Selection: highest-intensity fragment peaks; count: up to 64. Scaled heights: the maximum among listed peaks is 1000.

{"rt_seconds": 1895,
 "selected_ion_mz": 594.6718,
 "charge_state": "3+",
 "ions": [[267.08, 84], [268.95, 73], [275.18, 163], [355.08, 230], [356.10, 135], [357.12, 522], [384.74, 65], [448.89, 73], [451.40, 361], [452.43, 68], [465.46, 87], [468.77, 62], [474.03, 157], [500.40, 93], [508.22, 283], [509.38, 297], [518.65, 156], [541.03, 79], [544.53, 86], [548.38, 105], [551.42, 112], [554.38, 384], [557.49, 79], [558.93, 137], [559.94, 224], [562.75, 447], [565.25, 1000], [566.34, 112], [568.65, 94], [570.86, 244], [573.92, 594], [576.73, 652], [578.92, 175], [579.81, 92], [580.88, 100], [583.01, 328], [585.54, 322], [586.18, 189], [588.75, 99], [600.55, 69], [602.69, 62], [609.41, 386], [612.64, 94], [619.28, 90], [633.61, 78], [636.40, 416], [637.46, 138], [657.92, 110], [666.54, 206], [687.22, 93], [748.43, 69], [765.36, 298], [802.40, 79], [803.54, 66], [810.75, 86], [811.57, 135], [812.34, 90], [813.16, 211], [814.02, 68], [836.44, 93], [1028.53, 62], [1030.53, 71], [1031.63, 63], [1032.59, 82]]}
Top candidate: AK[TMTpro]DQQAAEANK[TMTpro]
Certainty: very high, 99%
Chemical formula: C63[13C]14H130N18[15N]4O25; Error: +0.4 ppm; Explained intensity: 40%; Bonds covered: 7 of 10; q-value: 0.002; Protein: Ankyrin repeat and KH domain-containing protein 1 (ANKHD1, Q8IWZ3); Location: 1416-1426
Annotation:
451.40 → y1
452.43 → y1 isotope
474.03 → b6++
500.40 → b7-H2O++
509.38 → b7++ or y7-H2O++
518.65 → y7++
548.38 → y2-NH3
565.25 → y2
566.34 → y2 isotope
573.92 → b8++
588.75 → prec-H2O+++
609.41 → b9++
619.28 → b3
636.40 → y3
637.46 → y3 isotope
666.54 → b10++
748.43 → y4-NH3
765.36 → y4
836.44 → y5

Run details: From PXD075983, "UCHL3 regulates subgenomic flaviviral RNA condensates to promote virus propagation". Sample species: Homo sapiens. Experimental condition: strain: HEK293; material: streptavidin pulldown of cell lysate; extract: biotinylated proteins (BASU proximity labelling, streptavidin enrichment); mixed conditions: ZIKV sfRNA-BoxB or control RNA motif, Zika virus or mock infection. Digestion of the proteins employed trypsin. Instrument: Q Exactive HF, CID. Fragment masses are of low resolution, good to about 0.5 m/z.